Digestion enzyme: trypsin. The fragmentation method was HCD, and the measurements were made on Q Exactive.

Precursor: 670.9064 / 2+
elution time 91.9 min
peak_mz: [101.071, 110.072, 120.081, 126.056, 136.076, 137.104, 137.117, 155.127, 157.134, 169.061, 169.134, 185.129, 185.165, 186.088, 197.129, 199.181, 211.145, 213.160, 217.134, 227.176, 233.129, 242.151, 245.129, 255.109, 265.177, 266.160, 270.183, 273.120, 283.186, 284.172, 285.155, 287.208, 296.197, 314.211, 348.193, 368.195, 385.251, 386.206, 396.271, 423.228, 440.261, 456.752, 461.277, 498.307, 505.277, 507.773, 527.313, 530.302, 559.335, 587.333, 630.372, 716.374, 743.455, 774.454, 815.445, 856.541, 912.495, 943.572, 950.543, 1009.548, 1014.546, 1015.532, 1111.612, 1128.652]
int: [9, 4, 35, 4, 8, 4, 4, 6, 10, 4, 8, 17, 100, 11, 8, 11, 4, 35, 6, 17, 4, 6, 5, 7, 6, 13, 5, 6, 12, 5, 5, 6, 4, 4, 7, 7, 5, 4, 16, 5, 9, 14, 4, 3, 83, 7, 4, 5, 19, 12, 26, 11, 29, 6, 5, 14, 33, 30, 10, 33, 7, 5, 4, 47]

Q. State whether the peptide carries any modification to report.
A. Reportable modification: yes; a heavy SILAC label on K12.

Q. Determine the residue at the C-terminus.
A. That is lysine (K).

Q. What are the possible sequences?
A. LVGQSIIAYLQK(+8) [99%]

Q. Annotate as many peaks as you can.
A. immonium Q = 101.07; immonium Y = 136.08; y1-H2O = 137.12; y1 = 155.13; internal IA-CO = 157.13; internal IA = 185.13; a2 = 185.17; internal GQ = 186.09; internal II-CO = 199.18; b2 = 213.16; internal II = 227.18; internal LQ = 242.15; internal GQS-H2O = 255.11; y2-H2O = 265.18; y2-NH3 = 266.16; b3 = 270.18; internal GQS = 273.12; y2 = 283.19; internal VGQ = 285.16; internal SII-H2O = 296.20; internal SII = 314.21; internal IAY = 348.19; internal GQSI = 386.21; y3 = 396.27; internal IIAY = 461.28; y9-H2O++ = 527.31; y4 = 559.34; y5 = 630.37; y6 = 743.46; y7 = 856.54; y8 = 943.57; y10 = 1128.65

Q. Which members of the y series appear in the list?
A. y1, y2, y3, y4, y5, y6, y7, y8 and y10.